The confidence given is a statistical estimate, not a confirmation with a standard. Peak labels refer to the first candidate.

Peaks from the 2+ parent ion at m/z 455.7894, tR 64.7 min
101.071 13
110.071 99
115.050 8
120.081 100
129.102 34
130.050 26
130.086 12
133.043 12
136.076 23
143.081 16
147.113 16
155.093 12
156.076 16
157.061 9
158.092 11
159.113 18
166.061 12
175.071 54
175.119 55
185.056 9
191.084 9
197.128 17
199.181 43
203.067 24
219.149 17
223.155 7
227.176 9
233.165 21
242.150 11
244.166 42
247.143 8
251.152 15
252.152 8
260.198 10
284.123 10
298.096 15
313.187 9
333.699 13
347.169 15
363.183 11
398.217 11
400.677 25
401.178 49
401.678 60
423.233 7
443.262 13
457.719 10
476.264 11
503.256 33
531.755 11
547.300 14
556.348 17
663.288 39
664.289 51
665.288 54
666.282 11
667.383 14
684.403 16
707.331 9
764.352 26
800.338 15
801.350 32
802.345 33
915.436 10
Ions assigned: Imm-Q (101.071), y1-H2O (129.102), y1-NH3 (130.086), y1 (147.113), a2 (199.181), b2 (227.176), y2 (244.166), y4 (443.262), y5 (556.348), y6-NH3 (667.383), y6 (684.403)
Candidate sequences: {"LLQLAQPK": "90%"}
Modifications: none
Precursor mass error: -0.6 ppm
Share of listed intensity explained: 16%
Precursor neutral mass: 909.564 Da

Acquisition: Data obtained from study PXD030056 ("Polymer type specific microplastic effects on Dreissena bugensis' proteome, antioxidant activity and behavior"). This sample is of Dreissena rostriformis bugensis origin. Sample details: material: digestive gland. Digestion enzyme: trypsin. Which instrument? Q Exactive HF-X.